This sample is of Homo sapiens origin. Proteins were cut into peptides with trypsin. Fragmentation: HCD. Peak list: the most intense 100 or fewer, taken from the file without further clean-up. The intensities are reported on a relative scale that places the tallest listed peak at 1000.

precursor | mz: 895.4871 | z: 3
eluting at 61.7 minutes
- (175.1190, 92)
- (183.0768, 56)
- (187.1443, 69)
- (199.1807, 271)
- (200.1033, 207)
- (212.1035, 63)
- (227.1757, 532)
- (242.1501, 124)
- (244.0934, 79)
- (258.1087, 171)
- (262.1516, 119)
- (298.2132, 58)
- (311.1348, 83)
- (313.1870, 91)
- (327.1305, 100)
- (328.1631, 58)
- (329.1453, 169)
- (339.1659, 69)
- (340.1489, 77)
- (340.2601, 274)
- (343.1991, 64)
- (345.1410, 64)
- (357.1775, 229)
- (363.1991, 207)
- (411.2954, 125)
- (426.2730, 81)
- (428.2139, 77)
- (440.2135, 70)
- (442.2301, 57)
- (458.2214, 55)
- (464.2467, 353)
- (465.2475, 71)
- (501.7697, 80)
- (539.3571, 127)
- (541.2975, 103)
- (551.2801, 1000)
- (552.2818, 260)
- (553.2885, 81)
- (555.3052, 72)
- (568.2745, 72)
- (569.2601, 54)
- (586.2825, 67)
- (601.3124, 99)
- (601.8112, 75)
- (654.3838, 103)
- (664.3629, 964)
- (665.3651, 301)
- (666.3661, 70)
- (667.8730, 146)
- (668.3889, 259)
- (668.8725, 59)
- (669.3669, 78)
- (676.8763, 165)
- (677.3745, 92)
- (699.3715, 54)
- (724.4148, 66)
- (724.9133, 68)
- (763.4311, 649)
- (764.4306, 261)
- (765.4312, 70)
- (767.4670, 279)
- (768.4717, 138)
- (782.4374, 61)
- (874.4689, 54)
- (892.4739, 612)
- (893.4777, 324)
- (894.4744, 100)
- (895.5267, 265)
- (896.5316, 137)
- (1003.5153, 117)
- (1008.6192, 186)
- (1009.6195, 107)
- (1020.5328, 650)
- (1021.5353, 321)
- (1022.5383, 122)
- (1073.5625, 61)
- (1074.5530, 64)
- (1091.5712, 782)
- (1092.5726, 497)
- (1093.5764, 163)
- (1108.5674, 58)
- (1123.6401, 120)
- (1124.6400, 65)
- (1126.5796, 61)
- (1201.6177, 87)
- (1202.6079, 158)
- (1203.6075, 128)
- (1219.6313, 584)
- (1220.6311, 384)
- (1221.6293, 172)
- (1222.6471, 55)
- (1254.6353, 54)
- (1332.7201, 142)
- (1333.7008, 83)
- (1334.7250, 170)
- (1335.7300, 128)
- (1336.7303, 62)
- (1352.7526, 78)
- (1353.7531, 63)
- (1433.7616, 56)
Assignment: LLLAQEVQLDQTLQAQEVLSTTSR
Certainty: 0.99
Chemical formula: C115H198N32O41 | Calculated monoisotopic mass: 2683.4392 Da | Share of listed intensity explained: 85% | Source protein: Scavenger receptor class A member 3 (SCARA3, Q6AZY7) | Protein positions: 142-165 | Observed mass: 2683.439 Da
Peak labels: 175.12 y(1), 199.18 a(2), 200.10 int. AQ, 227.18 b(2), 242.15 int. QL, 244.09 int. DQ, 258.11 int. QE, 262.15 y(2), 298.21 int. LLA, 311.13 int. AQE-H2O, 313.19 int. LAQ, 327.13 int. DQT-H2O, 328.16 int. QAQ, 329.15 int. AQE, 339.17 int. QEV-H2O, 340.26 b(3), 343.20 int. QTL, 345.14 int. DQT, 357.18 int. QEV, 363.20 y(3), 411.30 b(4), 426.27 int. LLAQ, 428.21 int. AQEV, 442.23 int. LAQE, 464.25 y(4), 465.25 y(4) 13C, 501.77 y(9)-H2O++, 539.36 b(5), 551.28 y(5), 552.28 y(5) 13C, 553.29 y(5) 13C2, 601.31 y(11)-H2O++, 601.81 y(11)-H2O++ 13C, 664.36 y(6), 665.37 y(6) 13C, 666.37 y(6) 13C2, 763.43 y(7), 764.43 y(7) 13C, 765.43 y(7) 13C2, 767.47 b(7), 768.47 b(7) 13C, 874.47 y(8)-H2O, 892.47 y(8), 893.48 y(8) 13C, 894.47 y(8) 13C2, 1003.52 y(9)-NH3, 1008.62 b(9), 1009.62 b(9) 13C, 1020.53 y(9), 1021.54 y(9) 13C, 1022.54 y(9) 13C2, 1073.56 y(19)++, 1074.55 y(10)-NH3, 1091.57 y(10), 1092.57 y(10) 13C, 1093.58 y(10) 13C2, 1123.64 b(10), 1124.64 b(10) 13C, 1201.62 y(11)-H2O, 1202.61 y(11)-NH3, 1203.61 y(11)-NH3 13C, 1219.63 y(11), 1220.63 y(11) 13C, 1221.63 y(11) 13C2, 1332.72 y(12), 1334.73 b(12)-H2O, 1335.73 b(12)-H2O 13C, 1336.73 b(12)-H2O 13C2, 1352.75 b(12), 1353.75 b(12) 13C, 1433.76 y(13)